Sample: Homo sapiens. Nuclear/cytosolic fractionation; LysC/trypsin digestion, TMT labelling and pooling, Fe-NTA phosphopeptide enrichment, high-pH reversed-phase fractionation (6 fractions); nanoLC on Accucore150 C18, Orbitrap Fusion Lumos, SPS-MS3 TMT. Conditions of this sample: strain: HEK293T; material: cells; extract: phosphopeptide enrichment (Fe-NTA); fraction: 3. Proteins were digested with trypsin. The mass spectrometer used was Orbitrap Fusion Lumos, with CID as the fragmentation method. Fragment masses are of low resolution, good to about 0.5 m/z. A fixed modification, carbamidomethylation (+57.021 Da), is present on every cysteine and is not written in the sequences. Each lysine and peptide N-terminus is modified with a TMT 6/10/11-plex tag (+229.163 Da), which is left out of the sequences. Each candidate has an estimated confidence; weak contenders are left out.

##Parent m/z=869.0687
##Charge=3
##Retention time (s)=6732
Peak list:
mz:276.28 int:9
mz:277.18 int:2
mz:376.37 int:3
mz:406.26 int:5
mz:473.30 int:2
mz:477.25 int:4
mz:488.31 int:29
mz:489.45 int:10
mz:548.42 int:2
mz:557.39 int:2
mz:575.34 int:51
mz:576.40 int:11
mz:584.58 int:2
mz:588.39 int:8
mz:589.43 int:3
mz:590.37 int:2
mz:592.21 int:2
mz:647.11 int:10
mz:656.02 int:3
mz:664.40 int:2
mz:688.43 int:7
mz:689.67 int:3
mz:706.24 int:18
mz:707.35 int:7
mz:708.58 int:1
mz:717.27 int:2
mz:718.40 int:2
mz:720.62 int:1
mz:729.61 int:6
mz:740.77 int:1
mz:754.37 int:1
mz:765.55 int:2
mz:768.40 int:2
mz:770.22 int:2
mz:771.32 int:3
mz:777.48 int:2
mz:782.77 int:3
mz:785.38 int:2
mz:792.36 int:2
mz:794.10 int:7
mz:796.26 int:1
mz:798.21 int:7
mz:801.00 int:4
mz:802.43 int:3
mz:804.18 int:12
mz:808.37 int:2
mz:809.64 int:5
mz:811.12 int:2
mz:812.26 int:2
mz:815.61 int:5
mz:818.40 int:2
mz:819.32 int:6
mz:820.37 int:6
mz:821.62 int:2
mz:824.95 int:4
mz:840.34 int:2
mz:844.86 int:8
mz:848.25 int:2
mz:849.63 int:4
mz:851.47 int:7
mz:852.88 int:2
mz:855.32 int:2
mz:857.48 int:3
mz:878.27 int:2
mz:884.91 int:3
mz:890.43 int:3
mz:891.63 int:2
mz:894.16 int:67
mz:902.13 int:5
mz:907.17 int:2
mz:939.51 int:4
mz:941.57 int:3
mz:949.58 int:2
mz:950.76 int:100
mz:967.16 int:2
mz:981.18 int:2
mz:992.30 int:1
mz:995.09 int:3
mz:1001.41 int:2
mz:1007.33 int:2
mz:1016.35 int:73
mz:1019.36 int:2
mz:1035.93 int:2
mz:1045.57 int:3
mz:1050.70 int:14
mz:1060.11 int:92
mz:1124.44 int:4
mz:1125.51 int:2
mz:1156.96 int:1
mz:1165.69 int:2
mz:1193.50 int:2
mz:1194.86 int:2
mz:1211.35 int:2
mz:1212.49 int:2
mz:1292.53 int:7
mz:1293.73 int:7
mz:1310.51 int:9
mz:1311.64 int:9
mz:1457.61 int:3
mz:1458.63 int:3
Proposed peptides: {"LQLS(+79.97)DEESVFEEALMSPDTR": "firm, 98%"}
Formula: C105[13C]4H175N25[15N]O43PS | Calculated mass: 2604.1869 Da | Mass error: -1.0 ppm | Matched intensity: 61% | Bonds covered: 10 of 19 | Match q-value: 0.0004 | Protein: Pleckstrin homology-like domain family B member 2 (PHLDB2, Q86SQ0) | Residues: 486-505 | Protein's organism: Homo sapiens | Order not fixed by the main ion series: L1-E7, S8-V9, P17-D18, T19-R20
Fragment ions: 276.28 y_2, 488.31 y_4, 489.45 y_4 iso1, 575.34 y_5, 576.40 y_5 iso1, 688.43 y_6-18, 706.24 y_6, 707.35 y_6 iso1, 729.61 b_10^2+, 768.40 b_5-98, 794.10 b_11^2+, 802.43 y_7-17, 809.64 b_12-98^2+, 819.32 y_7, 844.86 b_13-98^2+, 890.43 y_8, 894.16 b_13^2+, 950.76 b_14^2+, 967.16 b_15-98^2+, 1016.35 b_15^2+, 1050.70 b_16-18^2+, 1124.44 b_7, 1125.51 b_7 iso1, 1193.50 b_8-18, 1310.51 b_9, 1311.64 b_9 iso1, 1457.61 b_10, 1458.63 b_10 iso1